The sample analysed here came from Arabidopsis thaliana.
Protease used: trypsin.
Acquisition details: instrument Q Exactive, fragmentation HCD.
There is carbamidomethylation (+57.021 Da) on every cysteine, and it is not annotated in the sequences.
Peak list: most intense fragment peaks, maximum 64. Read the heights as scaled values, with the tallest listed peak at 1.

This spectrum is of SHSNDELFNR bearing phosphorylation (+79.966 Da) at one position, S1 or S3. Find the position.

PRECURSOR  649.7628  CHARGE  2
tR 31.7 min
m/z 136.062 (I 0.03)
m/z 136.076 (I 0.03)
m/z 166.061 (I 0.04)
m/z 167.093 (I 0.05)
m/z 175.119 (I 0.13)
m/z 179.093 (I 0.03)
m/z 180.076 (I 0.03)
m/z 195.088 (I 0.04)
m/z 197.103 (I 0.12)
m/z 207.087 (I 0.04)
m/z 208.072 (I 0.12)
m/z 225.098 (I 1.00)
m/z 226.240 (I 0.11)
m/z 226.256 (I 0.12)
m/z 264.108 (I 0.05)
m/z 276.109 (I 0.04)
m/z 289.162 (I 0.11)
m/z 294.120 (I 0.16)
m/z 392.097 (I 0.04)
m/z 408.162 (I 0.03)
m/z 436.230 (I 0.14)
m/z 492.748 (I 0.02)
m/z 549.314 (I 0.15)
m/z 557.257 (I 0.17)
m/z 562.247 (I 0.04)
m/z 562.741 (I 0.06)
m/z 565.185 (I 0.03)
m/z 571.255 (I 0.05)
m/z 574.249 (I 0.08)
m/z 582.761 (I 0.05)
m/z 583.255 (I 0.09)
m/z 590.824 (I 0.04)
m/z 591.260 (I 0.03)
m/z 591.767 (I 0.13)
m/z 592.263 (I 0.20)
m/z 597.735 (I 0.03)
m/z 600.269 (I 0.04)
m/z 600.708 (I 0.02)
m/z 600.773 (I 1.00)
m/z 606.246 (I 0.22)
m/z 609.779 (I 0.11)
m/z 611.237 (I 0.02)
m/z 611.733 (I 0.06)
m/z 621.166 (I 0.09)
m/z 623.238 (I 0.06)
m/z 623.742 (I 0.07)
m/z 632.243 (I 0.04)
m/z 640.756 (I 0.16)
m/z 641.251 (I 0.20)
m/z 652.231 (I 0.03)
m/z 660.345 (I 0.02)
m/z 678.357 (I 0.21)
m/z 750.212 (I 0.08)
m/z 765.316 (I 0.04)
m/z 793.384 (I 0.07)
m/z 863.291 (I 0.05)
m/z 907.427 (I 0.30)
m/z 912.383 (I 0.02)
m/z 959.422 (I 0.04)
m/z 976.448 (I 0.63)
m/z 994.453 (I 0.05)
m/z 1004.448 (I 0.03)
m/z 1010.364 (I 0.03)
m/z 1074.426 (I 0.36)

The answer is S3, corresponding to SHS[Phospho]NDELFNR. What is seen for b2+ at 225.098, y9++ at 606.246 and y8+ at 1074.426 fits S3 and does not fit S1.

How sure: high
Peak assignments: 600.773: parent-H3PO4++, 225.098: b2+, 976.448: y8-H3PO4+, 1074.426: y8+, 907.427: y7+, 606.246: y9++, 678.357: y5+, 641.251: parent-NH3++, 557.257: y9-H3PO4++, 294.120: b3-H3PO4+, 640.756: parent-H2O++, 549.314: y4+, 436.230: y3+, 175.119: y1+, 197.103: a2+, 289.162: y2+, 621.166: b5+, 750.212: b6+, 793.384: y6+, 863.291: b7+, 392.097: b3+, 207.087: b2-H2O+, 765.316: b7-H3PO4+, 1010.364: b8+, 408.162: b4-H3PO4+, 652.231: b6-H3PO4+, 597.735: y9-NH3++, 660.345: y5-H2O+, 912.383: b8-H3PO4+